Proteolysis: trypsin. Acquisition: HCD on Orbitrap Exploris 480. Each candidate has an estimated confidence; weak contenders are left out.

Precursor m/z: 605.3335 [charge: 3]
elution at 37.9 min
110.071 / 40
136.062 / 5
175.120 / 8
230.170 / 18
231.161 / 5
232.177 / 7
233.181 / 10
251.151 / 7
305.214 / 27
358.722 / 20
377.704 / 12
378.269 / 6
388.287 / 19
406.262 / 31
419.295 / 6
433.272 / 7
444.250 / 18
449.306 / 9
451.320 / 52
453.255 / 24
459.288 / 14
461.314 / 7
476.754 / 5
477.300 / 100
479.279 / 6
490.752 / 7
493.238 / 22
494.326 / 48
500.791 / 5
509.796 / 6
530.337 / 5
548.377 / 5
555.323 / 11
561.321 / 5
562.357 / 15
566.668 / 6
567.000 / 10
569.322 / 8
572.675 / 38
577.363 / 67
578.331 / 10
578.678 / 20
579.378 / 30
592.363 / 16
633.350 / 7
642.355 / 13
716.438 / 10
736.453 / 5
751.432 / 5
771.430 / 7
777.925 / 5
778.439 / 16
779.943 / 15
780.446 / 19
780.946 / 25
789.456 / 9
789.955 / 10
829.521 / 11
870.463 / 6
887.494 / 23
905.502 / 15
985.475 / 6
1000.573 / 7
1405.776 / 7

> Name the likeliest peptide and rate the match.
{"(+304.21)-RS(+79.97)LEDLHQK(+304.21)": "99%"}

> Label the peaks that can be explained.
110.07 → H immonium
231.16 → b1^2
305.21 → cleaved tag
358.72 → y3^2
444.25 → b5-H3PO4^2
451.32 → y1
461.31 → b1
493.24 → b5^2
500.79 → b6-H3PO4^2
530.34 → b2-H3PO4
562.36 → y2-NH3
569.32 → b7-H3PO4^2
572.68 → p-H3PO4^3
579.38 → y2
633.35 → b8-H3PO4^2
716.44 → y3
829.52 → y4
887.49 → b5-H3PO4
985.48 → b5
1000.57 → b6-H3PO4

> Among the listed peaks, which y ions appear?
y1, y2, y3 and y4.

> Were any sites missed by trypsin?
1, after R1.